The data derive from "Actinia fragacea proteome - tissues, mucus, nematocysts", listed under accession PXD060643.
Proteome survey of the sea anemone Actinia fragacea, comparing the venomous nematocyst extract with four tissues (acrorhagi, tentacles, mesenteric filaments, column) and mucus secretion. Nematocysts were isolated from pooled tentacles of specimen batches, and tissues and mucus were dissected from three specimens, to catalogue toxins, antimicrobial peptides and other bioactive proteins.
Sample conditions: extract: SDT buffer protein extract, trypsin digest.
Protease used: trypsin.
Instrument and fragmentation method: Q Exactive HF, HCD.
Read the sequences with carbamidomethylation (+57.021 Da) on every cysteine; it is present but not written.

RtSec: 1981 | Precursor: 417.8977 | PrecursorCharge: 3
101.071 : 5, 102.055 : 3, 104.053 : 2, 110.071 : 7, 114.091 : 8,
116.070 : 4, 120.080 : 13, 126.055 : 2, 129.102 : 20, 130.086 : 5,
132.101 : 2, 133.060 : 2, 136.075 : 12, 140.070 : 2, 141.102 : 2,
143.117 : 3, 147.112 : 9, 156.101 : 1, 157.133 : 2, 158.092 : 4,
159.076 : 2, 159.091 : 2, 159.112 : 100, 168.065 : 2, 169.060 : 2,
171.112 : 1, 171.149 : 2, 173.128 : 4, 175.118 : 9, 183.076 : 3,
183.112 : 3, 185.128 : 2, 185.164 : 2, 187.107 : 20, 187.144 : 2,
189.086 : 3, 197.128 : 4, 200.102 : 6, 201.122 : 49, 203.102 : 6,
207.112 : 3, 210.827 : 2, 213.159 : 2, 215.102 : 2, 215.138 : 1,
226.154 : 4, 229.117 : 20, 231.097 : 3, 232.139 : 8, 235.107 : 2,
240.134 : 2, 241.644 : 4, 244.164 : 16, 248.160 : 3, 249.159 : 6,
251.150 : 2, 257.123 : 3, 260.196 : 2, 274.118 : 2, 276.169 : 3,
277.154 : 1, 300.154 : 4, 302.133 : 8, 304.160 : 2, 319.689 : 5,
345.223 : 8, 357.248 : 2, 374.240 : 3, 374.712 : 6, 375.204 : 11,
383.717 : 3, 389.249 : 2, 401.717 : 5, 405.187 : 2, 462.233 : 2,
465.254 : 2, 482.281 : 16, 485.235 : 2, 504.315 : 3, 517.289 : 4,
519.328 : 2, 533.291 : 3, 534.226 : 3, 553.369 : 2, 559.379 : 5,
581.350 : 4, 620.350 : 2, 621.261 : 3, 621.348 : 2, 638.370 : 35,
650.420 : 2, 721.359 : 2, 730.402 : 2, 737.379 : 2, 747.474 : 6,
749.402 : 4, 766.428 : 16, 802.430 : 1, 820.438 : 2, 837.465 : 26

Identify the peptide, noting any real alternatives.
SVDIAQGVHLGR
Confidence: secure, 99%
Alternative assignments: none in contention

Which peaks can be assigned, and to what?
[(101.071, "imm. Q"), (110.071, "imm. H"), (143.117, "internal LG-CO"), (157.133, "internal IA-CO"), (158.092, "y1-NH3"), (159.112, "a2"), (171.112, "internal LG"), (175.118, "y1"), (185.128, "internal IA"), (187.107, "b2"), (200.102, "internal AQ"), (201.122, "internal DI-CO"), (215.102, "internal VD"), (229.117, "internal DI"), (232.139, "y2"), (241.644, "y4++"), (251.150, "internal HL"), (257.123, "internal AQG"), (300.154, "internal DIA"), (302.133, "b3"), (319.689, "y6++"), (345.223, "y3"), (375.204, "y7-NH3++"), (383.717, "y7++"), (465.254, "y4-NH3"), (482.281, "y4"), (533.291, "y10++"), (581.350, "y5"), (621.348, "y6-NH3"), (638.370, "y6"), (749.402, "y7-NH3"), (766.428, "y7"), (820.438, "y8-NH3"), (837.465, "y8")]

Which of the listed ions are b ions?
b2 and b3.

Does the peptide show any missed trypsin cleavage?
None were missed.

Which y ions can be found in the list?
y1, y2, y3, y4, y5, y6, y7, y8 and y10.